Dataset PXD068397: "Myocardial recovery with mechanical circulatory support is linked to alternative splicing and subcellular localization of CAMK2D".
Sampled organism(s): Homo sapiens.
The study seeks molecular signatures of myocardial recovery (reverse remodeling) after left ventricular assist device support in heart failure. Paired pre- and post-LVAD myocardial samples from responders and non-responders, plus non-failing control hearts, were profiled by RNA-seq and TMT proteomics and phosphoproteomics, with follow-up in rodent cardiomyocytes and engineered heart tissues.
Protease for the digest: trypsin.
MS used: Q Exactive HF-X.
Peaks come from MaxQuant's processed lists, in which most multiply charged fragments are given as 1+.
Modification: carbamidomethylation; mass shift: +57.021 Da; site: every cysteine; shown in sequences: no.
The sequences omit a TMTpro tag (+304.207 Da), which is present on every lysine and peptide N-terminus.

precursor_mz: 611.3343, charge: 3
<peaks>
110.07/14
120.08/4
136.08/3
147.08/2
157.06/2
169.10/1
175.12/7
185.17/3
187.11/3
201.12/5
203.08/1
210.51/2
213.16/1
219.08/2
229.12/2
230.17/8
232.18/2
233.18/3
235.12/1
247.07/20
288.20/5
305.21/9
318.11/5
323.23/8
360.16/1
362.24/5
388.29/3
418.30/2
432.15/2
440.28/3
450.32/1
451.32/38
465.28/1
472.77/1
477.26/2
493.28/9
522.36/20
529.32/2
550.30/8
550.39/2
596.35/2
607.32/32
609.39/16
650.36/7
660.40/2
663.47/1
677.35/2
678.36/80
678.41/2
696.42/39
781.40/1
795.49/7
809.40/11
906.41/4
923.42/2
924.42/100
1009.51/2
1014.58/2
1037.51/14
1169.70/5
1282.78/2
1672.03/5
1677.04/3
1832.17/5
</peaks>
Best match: GMGGAMDLVSSAK (0.99)
Monoisotopic mass: 1830.9829 Da; Mass error: -1.0 ppm; Protein's organism: Homo sapiens; Measured neutral mass: 1830.981 Da
Peak labels:
169.10	int VS-H2O
185.17	int LV-CO
187.11	int VS
201.12	int DL-CO
203.08	int AM
213.16	int LV
219.08	int MD-CO
229.12	int DL
247.07	int MD
305.21	intact tag
318.11	int AMD
360.16	int MDL
362.24	b1
451.32	y1
465.28	a2
493.28	b2
522.36	y2
550.30	b3
607.32	b4
609.39	y3
650.36	a5
678.36	b5
678.41	y4-H2O
696.42	y4
781.40	a6
795.49	y5
809.40	b6
906.41	b7-H2O
924.42	b7
1009.51	a8
1037.51	b8